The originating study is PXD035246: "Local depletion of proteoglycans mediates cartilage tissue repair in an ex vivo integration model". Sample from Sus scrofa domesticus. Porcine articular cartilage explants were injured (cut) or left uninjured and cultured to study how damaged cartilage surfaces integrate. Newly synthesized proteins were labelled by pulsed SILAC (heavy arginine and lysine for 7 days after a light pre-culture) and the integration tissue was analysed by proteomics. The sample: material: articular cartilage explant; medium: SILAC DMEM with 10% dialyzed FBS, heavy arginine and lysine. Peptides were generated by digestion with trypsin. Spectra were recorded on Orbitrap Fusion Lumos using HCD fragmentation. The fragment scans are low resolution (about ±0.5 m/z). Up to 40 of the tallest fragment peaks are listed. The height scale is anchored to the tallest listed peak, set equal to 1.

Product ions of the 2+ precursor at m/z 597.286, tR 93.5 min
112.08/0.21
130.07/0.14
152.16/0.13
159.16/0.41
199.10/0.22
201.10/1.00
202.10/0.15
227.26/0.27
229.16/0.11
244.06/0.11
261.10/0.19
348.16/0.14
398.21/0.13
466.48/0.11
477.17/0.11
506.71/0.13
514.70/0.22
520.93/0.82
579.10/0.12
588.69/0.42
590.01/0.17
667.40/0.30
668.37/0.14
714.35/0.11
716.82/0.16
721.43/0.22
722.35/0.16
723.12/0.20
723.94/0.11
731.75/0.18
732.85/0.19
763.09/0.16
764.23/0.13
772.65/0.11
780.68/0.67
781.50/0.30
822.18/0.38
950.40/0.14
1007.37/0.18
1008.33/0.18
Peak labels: y2 +YR(+10) at 348.16, y3 +E at 477.17, y4 +I at 590.01, y5 +M at 721.43, y6 +T at 822.18, y7 +Q at 950.40, y8 +G at 1007.37, b2 +WG at 244.06
Putative peptide: WGQTMIEYR(+10)
Assignment confidence: near certain
Other possibilities: none close
PTMs: a heavy SILAC label on R9
Monoisotopic mass: 1192.5574 Da
Backbone bonds with an ion: 7 of 8
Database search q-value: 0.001
Observed mass: 1192.557 Da